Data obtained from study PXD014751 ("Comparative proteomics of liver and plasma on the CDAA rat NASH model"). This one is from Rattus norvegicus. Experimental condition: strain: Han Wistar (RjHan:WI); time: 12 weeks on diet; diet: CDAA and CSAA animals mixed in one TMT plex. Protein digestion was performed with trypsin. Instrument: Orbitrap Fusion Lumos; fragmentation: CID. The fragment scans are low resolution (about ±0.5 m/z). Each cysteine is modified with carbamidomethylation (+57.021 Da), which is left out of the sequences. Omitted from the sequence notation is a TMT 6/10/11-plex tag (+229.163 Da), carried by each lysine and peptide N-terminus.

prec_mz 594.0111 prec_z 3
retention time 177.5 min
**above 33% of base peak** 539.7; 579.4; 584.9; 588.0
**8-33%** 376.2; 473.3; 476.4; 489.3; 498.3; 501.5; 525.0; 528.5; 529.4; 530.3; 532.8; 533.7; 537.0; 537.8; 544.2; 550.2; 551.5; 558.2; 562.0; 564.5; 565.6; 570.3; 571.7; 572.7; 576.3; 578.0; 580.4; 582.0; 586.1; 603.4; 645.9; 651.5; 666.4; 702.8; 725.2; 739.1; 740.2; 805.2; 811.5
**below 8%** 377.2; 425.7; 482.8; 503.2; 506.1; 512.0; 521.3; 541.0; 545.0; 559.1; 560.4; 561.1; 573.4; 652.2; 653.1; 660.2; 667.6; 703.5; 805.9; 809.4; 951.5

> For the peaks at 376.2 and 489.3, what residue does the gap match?
A residue mass of 113.1, that of leucine or isoleucine (L/I), matches the observed gap of 113.1.

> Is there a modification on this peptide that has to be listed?
No, nothing to report.

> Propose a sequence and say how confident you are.
TQEYEALLNIK
Certainty: 0.99
Other possibilities: nothing close

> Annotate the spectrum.
376.2 y1, 489.3 y2, 603.4 y3, 951.5 b6, 476.4 b6²⁺, 532.8 b7²⁺, 702.8 b10²⁺, 570.3 b3-H2O, 560.4 a3, 377.2 y1 iso1

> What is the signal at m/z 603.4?
m/z 603.4 is labelled y3, which refers to the last 3 residues (NIK), charge 1+.